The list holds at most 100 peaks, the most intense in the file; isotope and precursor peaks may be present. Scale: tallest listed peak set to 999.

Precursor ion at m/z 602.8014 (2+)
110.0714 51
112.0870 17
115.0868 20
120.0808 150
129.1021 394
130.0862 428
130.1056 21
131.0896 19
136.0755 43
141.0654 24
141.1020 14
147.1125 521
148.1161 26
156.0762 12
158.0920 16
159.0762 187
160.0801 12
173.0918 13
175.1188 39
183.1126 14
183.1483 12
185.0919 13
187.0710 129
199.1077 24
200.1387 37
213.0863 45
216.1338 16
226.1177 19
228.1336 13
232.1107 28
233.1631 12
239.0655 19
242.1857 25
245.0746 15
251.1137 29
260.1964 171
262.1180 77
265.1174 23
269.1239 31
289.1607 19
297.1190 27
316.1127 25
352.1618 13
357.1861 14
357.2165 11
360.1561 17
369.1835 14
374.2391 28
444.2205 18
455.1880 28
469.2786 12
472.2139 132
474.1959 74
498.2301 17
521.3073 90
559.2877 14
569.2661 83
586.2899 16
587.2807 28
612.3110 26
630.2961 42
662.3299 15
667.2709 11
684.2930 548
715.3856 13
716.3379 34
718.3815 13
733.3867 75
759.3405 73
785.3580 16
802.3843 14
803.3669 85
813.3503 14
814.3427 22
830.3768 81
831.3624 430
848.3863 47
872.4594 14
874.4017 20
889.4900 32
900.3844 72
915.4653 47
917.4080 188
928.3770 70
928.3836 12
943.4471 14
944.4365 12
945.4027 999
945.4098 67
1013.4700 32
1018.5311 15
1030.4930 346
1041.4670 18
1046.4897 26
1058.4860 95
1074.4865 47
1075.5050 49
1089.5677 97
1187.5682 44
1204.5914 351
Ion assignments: 147.1125 y1 +K, 260.1964 y2 +I, 374.2391 y3 +N, 521.3073 y4 +F, 733.3867 y6 +PD, 889.4900 y7 +R, 1018.5311 y8 +E, 1089.5677 y9 +A, 187.0710 b2 +DA, 316.1127 b3 +E, 472.2139 b4 +R, 569.2661 b5 +P, 684.2930 b6 +D, 831.3624 b7 +F, 945.4027 b8 +N, 1058.4860 b9 +I, 129.1021 y1-18, 130.0862 y1-17, 242.1857 y2-18, 357.2165 y3-17, 872.4594 y7-17, 455.1880 b4-17, 667.2709 b6-17, 813.3503 b7-18, 814.3427 b7-17, 928.3770 b8-17, 1041.4670 b9-17, 159.0762 a2, 444.2205 a4, 803.3669 a7, 917.4080 a8, 1030.4930 a9, 1204.5914 precursor, 185.0919 int. PD-28, 200.1387 int. NI-28, 213.0863 int. PD, 228.1336 int. NI, 262.1180 int. FN, 357.1861 int. AER, 360.1561 int. PDF, 474.1959 int. PDFN, 498.2301 int. ERPD, 587.2807 int. PDFNI, 112.0870 imm(R-17), 120.0808 imm(F), 130.1056 y1-18 iso1, 131.0896 y1-17 iso1, 148.1161 y1 iso1, 160.0801 a2 iso1
Leading candidate: DAERPDFNIK [almost certain]
Formula: C52H81N15O18
Mass error: -0.1 ppm
Share of listed intensity explained: 82%
Backbone bonds with an ion: 9 of 9
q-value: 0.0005
Observed mass: 1203.588 Da
Residues the ladder does not order: none

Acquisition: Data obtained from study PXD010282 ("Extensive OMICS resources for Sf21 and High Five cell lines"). The study covers Spodoptera frugiperda and Trichoplusia ni. Recorded for this sample: strain: Sf21; material: cells; extract: tryptic peptides, high pH reversed-phase prefractionated; method: MaxQuant Andromeda peak list, HCD FTMS. Digestion was done with trypsin. Fragments with a clear isotope pattern were recalculated as singly charged ions.